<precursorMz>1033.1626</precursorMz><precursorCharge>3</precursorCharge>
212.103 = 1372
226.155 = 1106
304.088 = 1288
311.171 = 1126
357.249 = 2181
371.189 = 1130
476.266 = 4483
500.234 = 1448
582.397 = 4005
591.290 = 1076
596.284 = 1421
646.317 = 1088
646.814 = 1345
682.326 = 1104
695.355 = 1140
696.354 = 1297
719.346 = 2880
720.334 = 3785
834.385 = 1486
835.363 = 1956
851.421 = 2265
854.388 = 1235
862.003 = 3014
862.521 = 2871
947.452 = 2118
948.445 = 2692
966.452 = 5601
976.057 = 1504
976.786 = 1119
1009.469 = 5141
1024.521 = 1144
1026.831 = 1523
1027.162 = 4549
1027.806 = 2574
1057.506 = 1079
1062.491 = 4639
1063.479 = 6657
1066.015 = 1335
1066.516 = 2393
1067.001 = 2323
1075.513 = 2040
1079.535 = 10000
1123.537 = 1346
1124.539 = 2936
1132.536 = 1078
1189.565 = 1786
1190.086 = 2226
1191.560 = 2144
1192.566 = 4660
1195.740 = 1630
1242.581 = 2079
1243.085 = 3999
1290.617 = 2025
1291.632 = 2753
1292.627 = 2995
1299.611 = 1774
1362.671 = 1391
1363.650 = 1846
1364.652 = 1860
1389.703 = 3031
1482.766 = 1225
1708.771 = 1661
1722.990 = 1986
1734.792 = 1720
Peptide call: LGAEELTHDIPNVSEEATKDLDEN(deam)GMIR
Estimated probability: 99%
Alternatives: none
Monoisotopic mass: 3096.4557 Da
Error: +3.3 ppm
Intensity explained: 61%
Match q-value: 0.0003
Precursor neutral mass: 3096.466 Da
Order taken from the database: L1-E4, P11-N12, S14-E16, G25-R28
Peak assignments:
212.103 = 1372 = internal-PN
226.155 = 1106 = n/a
304.088 = 1288 = n/a
311.171 = 1126 = internal-PNV
357.249 = 2181 = n/a
371.189 = 1130 = b4
476.266 = 4483 = y4
500.234 = 1448 = b5
582.397 = 4005 = n/a
591.290 = 1076 = y5
596.284 = 1421 = y10^2
646.317 = 1088 = n/a
646.814 = 1345 = y11^2
682.326 = 1104 = y12^2
695.355 = 1140 = b13^2
696.354 = 1297 = b7-H2O
719.346 = 2880 = n/a
720.334 = 3785 = y6
834.385 = 1486 = n/a
835.363 = 1956 = y7
851.421 = 2265 = b8
854.388 = 1235 = n/a
862.003 = 3014 = n/a
862.521 = 2871 = n/a
947.452 = 2118 = n/a
948.445 = 2692 = y8
966.452 = 5601 = b9
976.057 = 1504 = n/a
976.786 = 1119 = n/a
1009.469 = 5141 = n/a
1024.521 = 1144 = n/a
1026.831 = 1523 = n/a
1027.162 = 4549 = prec-H2O^3
1027.806 = 2574 = n/a
1057.506 = 1079 = y19-H2O^2
1062.491 = 4639 = n/a
1063.479 = 6657 = y9
1066.015 = 1335 = n/a
1066.516 = 2393 = y19^2
1067.001 = 2323 = b20-NH3^2
1075.513 = 2040 = b20^2
1079.535 = 10000 = b10
1123.537 = 1346 = b21-NH3^2
1124.539 = 2936 = n/a
1132.536 = 1078 = n/a
1189.565 = 1786 = b22^2
1190.086 = 2226 = n/a
1191.560 = 2144 = y10
1192.566 = 4660 = y21^2
1195.740 = 1630 = n/a
1242.581 = 2079 = n/a
1243.085 = 3999 = y22^2
1290.617 = 2025 = b12
1291.632 = 2753 = n/a
1292.627 = 2995 = y11
1299.611 = 1774 = y23^2
1362.671 = 1391 = n/a
1363.650 = 1846 = y12
1364.652 = 1860 = y12 isotope
1389.703 = 3031 = b13
1482.766 = 1225 = n/a
1708.771 = 1661 = y15
1722.990 = 1986 = n/a
1734.792 = 1720 = b16

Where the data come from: The analysed material came from Maribacter sp. MAR_2009_72. Conditions of this sample: strain: MAR_2009_72 (DSM 29384); material: cells; medium: HaHa_100V with 0.3 g/L casamino acids; treatment: galactose; dose: 2 g/L; time: harvest at OD600 0.25. Proteolytic enzyme: trypsin. The instrument was Q Exactive HF, and the fragmentation method was HCD.